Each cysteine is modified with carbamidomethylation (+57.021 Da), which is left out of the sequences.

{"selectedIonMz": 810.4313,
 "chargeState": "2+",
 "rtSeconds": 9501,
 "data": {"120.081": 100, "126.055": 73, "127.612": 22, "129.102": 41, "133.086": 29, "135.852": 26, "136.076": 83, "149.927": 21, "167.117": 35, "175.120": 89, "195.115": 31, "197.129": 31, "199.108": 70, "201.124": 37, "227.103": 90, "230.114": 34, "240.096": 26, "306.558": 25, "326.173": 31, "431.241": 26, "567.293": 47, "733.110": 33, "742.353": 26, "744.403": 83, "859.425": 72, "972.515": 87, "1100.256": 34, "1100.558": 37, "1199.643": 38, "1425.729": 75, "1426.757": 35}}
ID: PPPEVQIDLAEQQR (99%)
Modifications: none | Share of listed intensity explained: 41% | Protein: GTP-binding nuclear protein (CHLRE_03g191050v5, A8IRX5) | Position in protein: 187-200 | Organism: Chlamydomonas reinhardtii | Observed mass: 1618.848 Da | Order taken from the database: P3-E4, L9-E11
Peaks accounted for:
ion	m/z
a2	167.117
y1	175.120
b2	195.115
internal-PEV	326.173
y3	431.241
y6	744.403
y7	859.425
y8	972.515
y9	1100.558
y10	1199.643
y12	1425.729

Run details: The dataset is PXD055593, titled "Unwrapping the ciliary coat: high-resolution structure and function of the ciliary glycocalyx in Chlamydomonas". Derived from Chlamydomonas reinhardtii. Sample details: strain: M32; genotype: wild type; material: isolated cilia. Digestion was done with trypsin. Acquisition details: instrument Q Exactive HF, fragmentation HCD.